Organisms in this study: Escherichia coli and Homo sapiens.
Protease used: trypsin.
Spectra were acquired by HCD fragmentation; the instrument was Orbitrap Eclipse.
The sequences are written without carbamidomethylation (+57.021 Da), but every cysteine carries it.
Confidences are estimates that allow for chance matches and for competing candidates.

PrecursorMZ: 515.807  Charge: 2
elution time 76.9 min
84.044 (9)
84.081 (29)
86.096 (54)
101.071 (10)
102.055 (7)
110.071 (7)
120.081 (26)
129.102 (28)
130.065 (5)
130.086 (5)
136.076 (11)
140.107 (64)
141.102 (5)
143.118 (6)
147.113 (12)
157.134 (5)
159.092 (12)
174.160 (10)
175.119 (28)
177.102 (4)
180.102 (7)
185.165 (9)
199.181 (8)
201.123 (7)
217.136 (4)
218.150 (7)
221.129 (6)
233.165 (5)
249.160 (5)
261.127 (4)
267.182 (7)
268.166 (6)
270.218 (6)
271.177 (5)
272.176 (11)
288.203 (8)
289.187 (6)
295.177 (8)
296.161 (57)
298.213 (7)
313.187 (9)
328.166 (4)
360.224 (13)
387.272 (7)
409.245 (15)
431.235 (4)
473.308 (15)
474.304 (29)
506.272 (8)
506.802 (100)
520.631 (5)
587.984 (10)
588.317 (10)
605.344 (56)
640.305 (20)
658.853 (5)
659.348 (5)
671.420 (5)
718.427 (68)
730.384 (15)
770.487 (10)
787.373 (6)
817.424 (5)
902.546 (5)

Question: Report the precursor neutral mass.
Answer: Mass (neutral) 1029.599 Da, computed as (m/z − 1.00728) × 2.

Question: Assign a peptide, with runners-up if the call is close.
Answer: QK(+56.03)IMSVIR
Confidence: 90%

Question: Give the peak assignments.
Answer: precursor-H2O++ at 506.80 | y6 at 718.43 | b2-NH3 at 296.16 | y5 at 605.34 | Imm-L/I at 86.10 | y4 at 474.30 | y1 at 175.12 | b3-NH3 at 409.25 | y5-NH3 at 588.32 | a1 at 101.07 | Imm-Q-NH3 at 84.04 | b2 at 313.19 | b2-H2O at 295.18 | y2 at 288.20 | K(+56.03)I internal at 298.21 | y3 at 387.27 | K(+56.03)I-CO internal at 270.22 | y7 at 902.55 | y2-NH3 at 271.18 | IMSV internal at 431.24

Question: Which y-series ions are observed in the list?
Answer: y1, y2, y3, y4, y5, y6 and y7.

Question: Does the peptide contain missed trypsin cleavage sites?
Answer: No missed sites.

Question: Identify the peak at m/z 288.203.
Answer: The peak at m/z 288.203 comes from y2, that is, the last 2 residues (IR), charge 1+.